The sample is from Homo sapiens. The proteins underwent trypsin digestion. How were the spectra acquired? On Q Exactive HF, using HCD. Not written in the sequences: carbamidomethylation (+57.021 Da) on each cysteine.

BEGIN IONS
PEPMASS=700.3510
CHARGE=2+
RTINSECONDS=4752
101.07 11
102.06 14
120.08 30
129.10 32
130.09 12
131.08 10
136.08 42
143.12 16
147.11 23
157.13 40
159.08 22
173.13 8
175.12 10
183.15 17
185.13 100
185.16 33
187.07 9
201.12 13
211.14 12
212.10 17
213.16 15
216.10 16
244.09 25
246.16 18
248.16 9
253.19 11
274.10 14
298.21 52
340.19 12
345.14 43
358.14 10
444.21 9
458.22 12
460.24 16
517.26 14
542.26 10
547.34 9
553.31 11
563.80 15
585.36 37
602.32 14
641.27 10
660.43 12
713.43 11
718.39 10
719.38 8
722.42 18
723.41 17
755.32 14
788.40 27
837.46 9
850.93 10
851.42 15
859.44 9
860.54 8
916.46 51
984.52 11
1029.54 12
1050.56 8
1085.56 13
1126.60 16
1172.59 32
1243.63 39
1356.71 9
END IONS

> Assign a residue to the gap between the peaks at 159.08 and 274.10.
The gap equals 115.02 and corresponds to aspartate (D), which has a residue mass of 115.03.

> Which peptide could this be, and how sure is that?
SADPLGAWLQDAR (0.99)

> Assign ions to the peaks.
101.07 imm. Q | 131.08 a2 | 159.08 b2 | 175.12 y1 | 246.16 y2 | 274.10 b3 | 563.80 y10^2 | 602.32 y5 | 788.40 y6 | 859.44 y7 | 916.46 y8 | 1029.54 y9 | 1126.60 y10

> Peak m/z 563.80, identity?
The peak at m/z 563.80 is assigned to y10^2, which represents the last 10 residues (PLGAWLQDAR), charge 2+.

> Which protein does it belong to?
Plectin (PLEC, Q15149), residues 1352 to 1364.